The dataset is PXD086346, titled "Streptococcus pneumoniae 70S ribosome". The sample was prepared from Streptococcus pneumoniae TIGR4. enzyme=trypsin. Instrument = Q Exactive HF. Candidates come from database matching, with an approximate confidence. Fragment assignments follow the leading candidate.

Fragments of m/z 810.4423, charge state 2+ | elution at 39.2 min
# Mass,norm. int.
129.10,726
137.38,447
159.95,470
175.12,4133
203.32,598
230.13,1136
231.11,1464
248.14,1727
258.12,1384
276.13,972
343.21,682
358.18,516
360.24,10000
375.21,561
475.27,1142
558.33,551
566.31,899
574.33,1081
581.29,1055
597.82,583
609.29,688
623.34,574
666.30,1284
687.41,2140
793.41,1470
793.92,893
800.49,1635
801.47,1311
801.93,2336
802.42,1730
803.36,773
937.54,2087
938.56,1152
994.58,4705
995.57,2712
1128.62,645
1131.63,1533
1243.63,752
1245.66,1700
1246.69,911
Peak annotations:
| m/z | ion |
|---|---|
| 175.12 | y1 +R |
| 360.24 | y3 +GK |
| 475.27 | y4 +D |
| 574.33 | y5 +V |
| 687.41 | y6 +L |
| 800.49 | y7 +I |
| 937.54 | y8 +H |
| 994.58 | y9 +G |
| 1131.63 | y10 +H |
| 566.31 | y10^2 |
| 1245.66 | y11 +N |
| 623.34 | y11^2 |
| 276.13 | b2 +QF |
| 375.21 | b3 +V |
| 343.21 | y3-NH3 |
| 258.12 | b2-H2O |
| 609.29 | b5-NH3 |
| 666.30 | b6-NH3 |
| 803.36 | b7-NH3 |
| 1243.63 | b11-NH3 |
| 248.14 | a2 |
| 801.93 | p-NH3^2 |
Likeliest peptide: QFVNHGHILVDGKR, probability 0.99
Mods: none | Molecular formula: C72H114N24O19 | Monoisotopic mass: 1618.8692 Da | Precursor error: +0.5 ppm | Backbone bonds with an ion: 11 of 13 | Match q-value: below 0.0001 | Species: Streptococcus pneumoniae